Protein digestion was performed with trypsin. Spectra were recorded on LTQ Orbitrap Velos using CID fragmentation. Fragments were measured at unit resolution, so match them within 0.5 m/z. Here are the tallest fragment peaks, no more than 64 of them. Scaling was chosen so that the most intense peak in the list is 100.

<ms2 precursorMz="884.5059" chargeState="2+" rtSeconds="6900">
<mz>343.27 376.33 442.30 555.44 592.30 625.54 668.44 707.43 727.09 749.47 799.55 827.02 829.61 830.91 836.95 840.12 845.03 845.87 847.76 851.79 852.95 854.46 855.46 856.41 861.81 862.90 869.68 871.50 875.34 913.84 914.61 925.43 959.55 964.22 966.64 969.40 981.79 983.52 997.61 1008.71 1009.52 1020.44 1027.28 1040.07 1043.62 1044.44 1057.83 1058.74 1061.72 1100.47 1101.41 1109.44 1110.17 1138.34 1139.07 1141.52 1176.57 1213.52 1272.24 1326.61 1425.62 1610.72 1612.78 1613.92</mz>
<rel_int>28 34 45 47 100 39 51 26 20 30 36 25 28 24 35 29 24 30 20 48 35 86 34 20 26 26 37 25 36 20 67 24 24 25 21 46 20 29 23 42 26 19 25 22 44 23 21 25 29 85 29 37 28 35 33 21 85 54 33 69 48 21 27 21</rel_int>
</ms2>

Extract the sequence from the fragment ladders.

Precursor m/z 884.5059 at 2+ works out to 1766.997 Da neutral mass.

The y series goes from the C-terminus, and its starting value is water plus a proton (19.018):
y1 376.33: +357.31 = K(+229.16)
y3 592.30: +215.97 = possibly D + T, or E + S (order not shown)
y4 707.43: +115.13 = D
y5 854.46: +147.03 = F
y6 969.40: +114.94 = D
y7 1100.47: +131.07 = M
y8 1213.52: +113.05 = L/I
y9 1326.61: +113.09 = L/I
y10 1425.62: +99.01 = V
Difference between MH+ and the last y ion: 342.38 = L/I with the terminal +229.16

b series, read from the N-terminus, starting from a proton (1.007):
b1 343.27: +342.26 = L/I with the terminal +229.16
b2 442.30: +99.03 = V
b3 555.44: +113.14 = L/I
b4 668.44: +113.00 = L/I
b5 799.55: +131.11 = M
b6 914.61: +115.06 = D
b7 1061.72: +147.11 = F
b8 1176.57: +114.85 = D
From the last b ion to the whole peptide (MH+ - H2O): 573.42 = a gap, left open

Partial sequence: [TMT6plex]-LVLLMDFD[215.97]K[TMT6plex]. L stands for leucine or isoleucine, which have the same mass.

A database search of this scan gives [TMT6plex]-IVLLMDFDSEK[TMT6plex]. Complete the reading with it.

215.97 Da is SE, whose residues add up to 216.075.
Its calculated mass is 1766.989 Da, and the precursor gives 1766.997.

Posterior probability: 99%
Labelled peaks: [(343.27, "b1"), (376.33, "y1"), (442.30, "b2"), (555.44, "b3"), (592.30, "y3"), (668.44, "b4"), (707.43, "y4"), (799.55, "b5"), (854.46, "y5"), (855.46, "y5 isotope"), (875.34, "parent-H2O++"), (914.61, "b6"), (969.40, "y6"), (1043.62, "b7-H2O"), (1044.44, "b7-H2O isotope"), (1061.72, "b7"), (1100.47, "y7"), (1101.41, "y7 isotope"), (1176.57, "b8"), (1213.52, "y8"), (1326.61, "y9"), (1425.62, "y10")]